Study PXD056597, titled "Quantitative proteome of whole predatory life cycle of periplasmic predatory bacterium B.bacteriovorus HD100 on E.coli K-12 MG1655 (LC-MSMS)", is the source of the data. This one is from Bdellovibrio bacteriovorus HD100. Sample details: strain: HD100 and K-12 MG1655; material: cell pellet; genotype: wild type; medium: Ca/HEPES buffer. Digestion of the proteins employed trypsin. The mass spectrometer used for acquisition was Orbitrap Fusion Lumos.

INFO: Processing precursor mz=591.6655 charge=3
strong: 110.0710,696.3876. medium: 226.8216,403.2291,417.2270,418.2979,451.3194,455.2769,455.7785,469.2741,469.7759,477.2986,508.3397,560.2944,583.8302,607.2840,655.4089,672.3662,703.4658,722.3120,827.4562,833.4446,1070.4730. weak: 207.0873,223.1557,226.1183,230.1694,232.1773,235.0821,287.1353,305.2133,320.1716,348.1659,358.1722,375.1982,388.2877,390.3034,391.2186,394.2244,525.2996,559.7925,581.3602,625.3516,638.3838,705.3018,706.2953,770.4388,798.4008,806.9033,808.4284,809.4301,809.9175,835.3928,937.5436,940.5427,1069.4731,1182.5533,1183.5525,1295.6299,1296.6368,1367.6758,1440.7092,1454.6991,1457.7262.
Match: [+304.2071]-IYDHIGDFGK[+304.2071]
Confidence: near certain, 99%
Modified residues: a TMTpro tag on the N-terminus and a TMTpro tag on K10 | From protein: NtrC family transcriptional regulator (Bd1891, Q6MLW2) | Location: 225-234 | Order not shown by the fragments: none
Matched peaks:
  110.0710 imm(H)
  305.2133 tag ion
  390.3034 a1
  417.2270 b4²⁺
  418.2979 b1
  451.3194 y1
  508.3397 y2
  559.7925 b7²⁺
  560.2944 b7²⁺ 13C
  581.3602 b2
  638.3838 y3-NH3
  655.4089 y3
  696.3876 b3
  770.4388 y4
  827.4562 y5
  833.4446 b4
  940.5427 y6